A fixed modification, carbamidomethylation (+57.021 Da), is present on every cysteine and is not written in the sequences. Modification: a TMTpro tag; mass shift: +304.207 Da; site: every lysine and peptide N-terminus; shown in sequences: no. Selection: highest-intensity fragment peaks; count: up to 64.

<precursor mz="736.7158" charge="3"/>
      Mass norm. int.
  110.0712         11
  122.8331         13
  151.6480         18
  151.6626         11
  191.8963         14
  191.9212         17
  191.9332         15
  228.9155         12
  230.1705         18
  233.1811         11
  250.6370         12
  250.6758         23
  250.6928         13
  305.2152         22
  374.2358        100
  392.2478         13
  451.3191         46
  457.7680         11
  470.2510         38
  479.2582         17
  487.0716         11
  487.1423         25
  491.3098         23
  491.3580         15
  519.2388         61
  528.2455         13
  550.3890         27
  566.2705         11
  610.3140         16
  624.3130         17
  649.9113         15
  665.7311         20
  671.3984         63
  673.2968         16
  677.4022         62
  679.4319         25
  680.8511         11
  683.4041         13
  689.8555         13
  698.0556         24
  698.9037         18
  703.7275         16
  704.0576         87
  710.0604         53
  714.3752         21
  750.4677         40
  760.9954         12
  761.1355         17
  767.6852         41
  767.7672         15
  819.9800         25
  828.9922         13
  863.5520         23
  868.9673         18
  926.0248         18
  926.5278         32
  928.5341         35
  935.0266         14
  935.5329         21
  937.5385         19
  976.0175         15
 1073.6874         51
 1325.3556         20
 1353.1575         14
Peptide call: S(ph)PQDRS(ph)PILAEVK, probability 99%
Calculated monoisotopic mass: 2207.1249 Da; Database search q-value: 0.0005
Fragment ions: 305.2152 is cleaved tag, 451.3191 is y1, 519.2388 is b6-H3PO4++, 550.3890 is y2, 624.3130 is b8-H3PO4++, 649.9113 is y9-H3PO4++, 673.2968 is b8++, 679.4319 is y3, 680.8511 is b9-H3PO4++, 698.9037 is y9++, 704.0576 is parent-H3PO4+++, 714.3752 is b4-H3PO4, 750.4677 is y4, 819.9800 is y12-H3PO4++, 863.5520 is y5, 868.9673 is y12++, 1073.6874 is y7

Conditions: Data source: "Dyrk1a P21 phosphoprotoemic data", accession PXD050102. Sample: Mus musculus. Sample conditions: material: whole brain; time: postnatal day 21; extract: phosphopeptide immunoaffinity enrichment. enzyme=trypsin. Data were collected with HCD fragmentation on Orbitrap Fusion.